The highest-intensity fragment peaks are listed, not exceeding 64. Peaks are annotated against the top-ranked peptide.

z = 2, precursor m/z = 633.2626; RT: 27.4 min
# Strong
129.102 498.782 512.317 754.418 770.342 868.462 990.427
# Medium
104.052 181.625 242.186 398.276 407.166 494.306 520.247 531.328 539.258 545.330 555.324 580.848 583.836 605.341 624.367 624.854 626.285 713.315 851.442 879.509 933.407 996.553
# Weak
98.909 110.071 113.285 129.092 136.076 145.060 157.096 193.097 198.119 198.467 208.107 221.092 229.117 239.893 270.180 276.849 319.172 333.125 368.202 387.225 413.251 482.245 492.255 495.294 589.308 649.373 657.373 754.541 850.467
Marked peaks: M immonium (104.052); Y immonium (136.076); b2 (145.060); y3 (319.172); b4 (333.125); y5 (539.258); y6 (626.285); y7 (713.315); y8 (770.342); y9 (933.407); y10 (990.427)
Ranked matches:
* SGMGYGSSGYGSR - very high, 99%
Modified residues: none; Mass error: -2.8 ppm; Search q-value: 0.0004

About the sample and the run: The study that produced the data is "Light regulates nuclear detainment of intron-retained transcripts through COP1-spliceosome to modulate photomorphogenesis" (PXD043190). The sample under study is from Arabidopsis thaliana. Conditions of this sample: genotype: DCS3 overexpression (HA tag); treatment: immunoprecipitation bait DCS3 (HA tag). The peptides come from proteins digested with trypsin. Acquisition: HCD on Orbitrap Fusion.